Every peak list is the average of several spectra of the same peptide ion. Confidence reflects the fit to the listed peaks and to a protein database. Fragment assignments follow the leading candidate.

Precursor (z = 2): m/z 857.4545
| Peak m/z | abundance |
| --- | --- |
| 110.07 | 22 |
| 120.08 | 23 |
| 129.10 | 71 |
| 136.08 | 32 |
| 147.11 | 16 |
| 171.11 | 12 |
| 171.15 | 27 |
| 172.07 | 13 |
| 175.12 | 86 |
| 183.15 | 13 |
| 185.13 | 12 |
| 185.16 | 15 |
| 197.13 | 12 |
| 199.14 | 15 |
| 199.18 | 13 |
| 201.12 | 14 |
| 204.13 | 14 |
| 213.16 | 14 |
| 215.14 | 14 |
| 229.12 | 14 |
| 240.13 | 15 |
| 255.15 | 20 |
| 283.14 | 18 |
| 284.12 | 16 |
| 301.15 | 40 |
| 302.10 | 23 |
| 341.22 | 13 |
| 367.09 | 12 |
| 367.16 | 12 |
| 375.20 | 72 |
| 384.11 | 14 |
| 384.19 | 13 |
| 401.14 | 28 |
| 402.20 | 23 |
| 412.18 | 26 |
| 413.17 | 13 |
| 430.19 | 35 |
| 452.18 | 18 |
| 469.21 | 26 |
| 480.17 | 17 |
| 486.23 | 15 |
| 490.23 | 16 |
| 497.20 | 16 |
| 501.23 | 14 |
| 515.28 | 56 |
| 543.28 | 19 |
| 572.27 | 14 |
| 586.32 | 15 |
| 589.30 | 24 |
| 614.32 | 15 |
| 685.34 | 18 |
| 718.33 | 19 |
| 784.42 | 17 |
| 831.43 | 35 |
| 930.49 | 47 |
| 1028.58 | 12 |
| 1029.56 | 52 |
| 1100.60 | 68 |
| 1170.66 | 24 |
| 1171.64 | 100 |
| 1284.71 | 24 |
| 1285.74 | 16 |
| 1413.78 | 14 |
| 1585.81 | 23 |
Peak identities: 175.12 (y_1 +R); 375.20 (y_3 +AE); 490.23 (y_4 +D); 589.30 (y_5 +V); 718.33 (y_6 +Q[Deamidated]); 831.43 (y_7 +L); 930.49 (y_8 +V); 1029.56 (y_9 +V); 515.28 (y_9 2+); 1100.60 (y_10 +A); 1171.64 (y_11 +A); 586.32 (y_11 2+); 1284.71 (y_12 +I); 1413.78 (y_13 +E); 1585.81 (y_15 +GD); 301.15 (b_3 +KGD); 430.19 (b_4 +E); 543.28 (b_5 +I); 614.32 (b_6 +A); 685.34 (b_7 +A); 784.42 (b_8 +V); 572.27 (y_5-NH3); 283.14 (b_3-H2O); 284.12 (b_3-NH3); 412.18 (b_4-H2O); 413.17 (b_4-NH3); 402.20 (a_4); 171.11 (internal AV); 171.15 (internal VV-CO); 185.13 (internal IA); 185.16 (internal VL-CO); 199.14 (internal VV); 201.12 (internal Q[Deamidated]V-CO); 213.16 (internal VL); 229.12 (internal Q[Deamidated]V); 302.10 (internal GDE); 341.22 (internal AAVV)
Shortlist:
1) KGDEIAAVVLQ[Deamidated]VDAER	very strong
Formula: C73H124N20O27
Calculated monoisotopic mass: 1712.8945 Da
Cleavages seen: 13 of 15
From protein: Small ribosomal subunit protein bS1 (rpsA, P0AG67)
Order taken from the database: G2-D3, A14-E15

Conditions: In terms of species, the sample is from Escherichia coli. The experiment used HCD for fragmentation.